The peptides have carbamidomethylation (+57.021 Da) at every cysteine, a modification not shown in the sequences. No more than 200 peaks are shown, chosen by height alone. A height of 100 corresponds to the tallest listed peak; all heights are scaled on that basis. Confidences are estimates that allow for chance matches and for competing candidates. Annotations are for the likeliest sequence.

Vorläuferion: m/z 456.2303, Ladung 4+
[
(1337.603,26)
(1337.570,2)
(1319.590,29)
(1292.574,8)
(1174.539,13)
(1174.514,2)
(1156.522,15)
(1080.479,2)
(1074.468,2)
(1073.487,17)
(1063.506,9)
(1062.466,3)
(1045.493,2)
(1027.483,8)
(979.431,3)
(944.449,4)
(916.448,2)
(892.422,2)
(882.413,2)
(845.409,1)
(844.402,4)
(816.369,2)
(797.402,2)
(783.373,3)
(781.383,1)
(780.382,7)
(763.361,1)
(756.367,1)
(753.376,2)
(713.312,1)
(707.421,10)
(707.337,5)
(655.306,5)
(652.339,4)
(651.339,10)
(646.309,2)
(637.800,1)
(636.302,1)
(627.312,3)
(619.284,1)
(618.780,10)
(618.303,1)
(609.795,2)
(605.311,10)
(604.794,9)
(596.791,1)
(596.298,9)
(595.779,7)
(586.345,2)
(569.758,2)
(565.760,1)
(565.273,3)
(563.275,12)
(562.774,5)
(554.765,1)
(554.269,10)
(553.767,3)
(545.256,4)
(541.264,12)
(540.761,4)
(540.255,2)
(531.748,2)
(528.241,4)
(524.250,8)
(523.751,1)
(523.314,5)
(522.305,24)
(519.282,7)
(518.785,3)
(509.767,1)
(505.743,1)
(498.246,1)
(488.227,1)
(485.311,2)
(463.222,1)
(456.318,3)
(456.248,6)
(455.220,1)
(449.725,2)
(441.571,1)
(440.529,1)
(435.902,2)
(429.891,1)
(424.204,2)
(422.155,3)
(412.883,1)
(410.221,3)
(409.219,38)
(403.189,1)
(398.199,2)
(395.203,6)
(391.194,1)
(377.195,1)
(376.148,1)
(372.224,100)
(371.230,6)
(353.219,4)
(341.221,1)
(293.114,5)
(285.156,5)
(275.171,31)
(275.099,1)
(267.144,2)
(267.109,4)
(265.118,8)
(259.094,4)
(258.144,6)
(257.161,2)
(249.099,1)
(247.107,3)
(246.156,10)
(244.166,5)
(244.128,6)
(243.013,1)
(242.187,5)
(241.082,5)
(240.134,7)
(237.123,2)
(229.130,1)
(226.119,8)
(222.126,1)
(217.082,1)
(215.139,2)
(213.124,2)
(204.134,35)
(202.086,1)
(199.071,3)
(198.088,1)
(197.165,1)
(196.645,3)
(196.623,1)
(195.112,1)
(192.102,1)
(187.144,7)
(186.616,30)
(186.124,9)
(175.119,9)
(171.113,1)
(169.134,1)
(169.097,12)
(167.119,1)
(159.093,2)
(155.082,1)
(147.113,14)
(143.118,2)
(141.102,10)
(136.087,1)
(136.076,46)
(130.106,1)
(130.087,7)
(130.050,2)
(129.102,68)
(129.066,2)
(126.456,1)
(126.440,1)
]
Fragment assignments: {"129.066": "AG internal", "129.102": "y(1)-H2O", "130.087": "y(1)-NH3", "130.106": "y(1)-H2O isotope", "136.076": "Y immonium", "141.102": "PA-CO internal", "147.113": "y(1)", "169.097": "PA internal", "186.124": "y(2)-H2O", "186.616": "y(4)++", "187.144": "TI-CO internal", "204.134": "y(2)", "215.139": "TI internal", "226.119": "PAG internal", "237.123": "YT-CO internal", "240.134": "b(2)-H2O", "241.082": "EE-H2O internal", "247.107": "YT-H2O internal", "249.099": "EH-H2O internal", "257.161": "y(3)-H2O", "258.144": "b(2)", "259.094": "EE internal", "265.118": "YT internal", "267.109": "EH internal", "275.171": "y(3)", "293.114": "YE internal", "372.224": "y(4)", "377.195": "b(3)-H2O", "395.203": "b(3)", "422.155": "YEE internal", "424.204": "y(14)++++", "485.311": "y(5)", "524.250": "b(4)", "528.241": "b(8)-H2O++", "565.273": "y(14)+++", "618.780": "b(9)++", "619.284": "b(9)++ isotope", "797.402": "b(6)-H2O", "916.448": "a(7)", "944.449": "b(7)", "1045.493": "a(8)", "1073.487": "b(8)", "1319.590": "b(10)-H2O", "1337.603": "b(10)"}
Candidate: KEHEKYEEYTIPAGK
Chance of being right: 99%
Alternative assignments: none
Modifications: none
Precursor error: -1.3 ppm
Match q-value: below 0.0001
Protein: Activating signal cointegrator 1 complex subunit 3 (SMACR_00949, A0A8S8ZWT6)
Organism: Sordaria macrospora
Precursor neutral mass: 1820.892 Da
Order not fixed by the main ion series: K5-E7

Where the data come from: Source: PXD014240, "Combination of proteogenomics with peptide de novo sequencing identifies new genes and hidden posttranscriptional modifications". Organism of origin: Sordaria macrospora. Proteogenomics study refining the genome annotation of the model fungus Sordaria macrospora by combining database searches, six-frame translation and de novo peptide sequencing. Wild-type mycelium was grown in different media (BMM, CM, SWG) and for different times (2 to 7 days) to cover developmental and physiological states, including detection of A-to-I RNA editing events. Protein digestion was performed with trypsin.